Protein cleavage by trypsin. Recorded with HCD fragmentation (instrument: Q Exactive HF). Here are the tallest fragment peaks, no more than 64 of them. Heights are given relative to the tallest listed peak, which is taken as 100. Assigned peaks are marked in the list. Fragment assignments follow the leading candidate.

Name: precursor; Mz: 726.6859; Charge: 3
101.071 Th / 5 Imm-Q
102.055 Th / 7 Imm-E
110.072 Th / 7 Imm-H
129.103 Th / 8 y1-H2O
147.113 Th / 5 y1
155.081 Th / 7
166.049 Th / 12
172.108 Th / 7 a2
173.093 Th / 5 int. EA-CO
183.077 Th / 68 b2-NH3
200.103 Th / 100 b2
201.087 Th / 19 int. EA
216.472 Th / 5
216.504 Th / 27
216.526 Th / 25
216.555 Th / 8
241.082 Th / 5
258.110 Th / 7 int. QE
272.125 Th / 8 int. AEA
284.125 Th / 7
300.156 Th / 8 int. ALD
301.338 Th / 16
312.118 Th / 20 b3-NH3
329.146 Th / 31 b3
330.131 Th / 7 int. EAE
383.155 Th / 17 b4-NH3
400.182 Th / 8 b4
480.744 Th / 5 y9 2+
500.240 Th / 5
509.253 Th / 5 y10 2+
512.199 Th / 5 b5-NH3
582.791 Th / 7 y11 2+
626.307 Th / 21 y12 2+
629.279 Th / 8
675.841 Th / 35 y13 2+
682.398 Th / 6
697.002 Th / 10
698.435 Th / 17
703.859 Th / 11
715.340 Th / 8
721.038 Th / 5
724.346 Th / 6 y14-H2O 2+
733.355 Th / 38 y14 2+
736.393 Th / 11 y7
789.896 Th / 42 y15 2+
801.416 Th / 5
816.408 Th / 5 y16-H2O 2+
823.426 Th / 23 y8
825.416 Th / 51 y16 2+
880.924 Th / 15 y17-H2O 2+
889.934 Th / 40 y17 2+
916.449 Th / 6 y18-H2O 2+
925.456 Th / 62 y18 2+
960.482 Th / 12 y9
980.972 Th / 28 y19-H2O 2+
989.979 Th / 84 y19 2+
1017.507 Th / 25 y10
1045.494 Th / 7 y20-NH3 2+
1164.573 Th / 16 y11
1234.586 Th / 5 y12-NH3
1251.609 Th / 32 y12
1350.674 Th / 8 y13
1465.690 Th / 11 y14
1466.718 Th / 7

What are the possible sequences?
AQEAEALDVSFGHSSSSARTK
Probability correct: 99%
Other contenders: none

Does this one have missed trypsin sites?
1 altogether: after R19.

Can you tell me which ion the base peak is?
You are looking at b2 at m/z 200.103, which corresponds to the first 2 residues (AQ), charge 1+.

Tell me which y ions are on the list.
y1, y7, y8, y9, y10, y11, y12, y13, y14, y15, y16, y17, y18 and y19.

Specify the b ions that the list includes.
b2, b3 and b4.